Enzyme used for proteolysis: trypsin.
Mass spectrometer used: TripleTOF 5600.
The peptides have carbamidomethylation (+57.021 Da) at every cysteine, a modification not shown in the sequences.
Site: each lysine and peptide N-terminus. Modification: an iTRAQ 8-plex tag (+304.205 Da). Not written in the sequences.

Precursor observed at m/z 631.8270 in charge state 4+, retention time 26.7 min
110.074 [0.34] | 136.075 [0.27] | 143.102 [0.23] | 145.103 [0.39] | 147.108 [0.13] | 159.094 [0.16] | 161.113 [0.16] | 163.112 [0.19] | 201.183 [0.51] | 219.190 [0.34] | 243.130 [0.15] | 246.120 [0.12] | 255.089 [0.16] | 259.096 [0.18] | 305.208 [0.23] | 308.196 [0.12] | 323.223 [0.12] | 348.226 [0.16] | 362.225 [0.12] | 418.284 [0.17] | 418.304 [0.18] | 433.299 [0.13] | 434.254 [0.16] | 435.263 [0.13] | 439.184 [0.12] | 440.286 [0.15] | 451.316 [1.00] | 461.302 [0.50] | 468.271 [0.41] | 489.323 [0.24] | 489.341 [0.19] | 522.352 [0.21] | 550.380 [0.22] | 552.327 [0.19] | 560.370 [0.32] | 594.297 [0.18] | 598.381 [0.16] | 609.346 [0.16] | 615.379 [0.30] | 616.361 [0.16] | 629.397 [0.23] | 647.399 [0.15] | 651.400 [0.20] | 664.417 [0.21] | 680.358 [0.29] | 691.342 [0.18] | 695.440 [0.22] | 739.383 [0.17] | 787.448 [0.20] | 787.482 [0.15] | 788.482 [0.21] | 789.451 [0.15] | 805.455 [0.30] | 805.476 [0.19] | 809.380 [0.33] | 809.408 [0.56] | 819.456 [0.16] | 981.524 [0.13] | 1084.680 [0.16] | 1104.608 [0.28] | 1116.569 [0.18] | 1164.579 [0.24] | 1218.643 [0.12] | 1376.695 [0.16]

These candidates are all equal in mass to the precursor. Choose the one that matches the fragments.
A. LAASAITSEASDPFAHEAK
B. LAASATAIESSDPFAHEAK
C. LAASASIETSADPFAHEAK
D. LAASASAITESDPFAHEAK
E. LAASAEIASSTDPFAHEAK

LAASASIETSADPFAHEAK, listed as C. b and y ions matched to peaks: 11 for A, 11 for B, 13 for C, 11 for D and 10 for E.

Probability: 0.99
Matched peaks: 451.316 is y_1; 522.352 is y_2; 651.400 is y_3; 788.482 is y_4; 552.327 is y_7^2+; 1218.643 is y_8; 1376.695 is y_10; 739.383 is y_11^2+; 418.304 is b_1; 489.341 is b_2; 560.370 is b_3; 647.399 is b_4; 805.476 is b_6; 680.358 is y_10-NH3^2+; 629.397 is b_4-H2O; 787.448 is b_6-H2O; 110.074 is imm. H; 305.208 is whole tag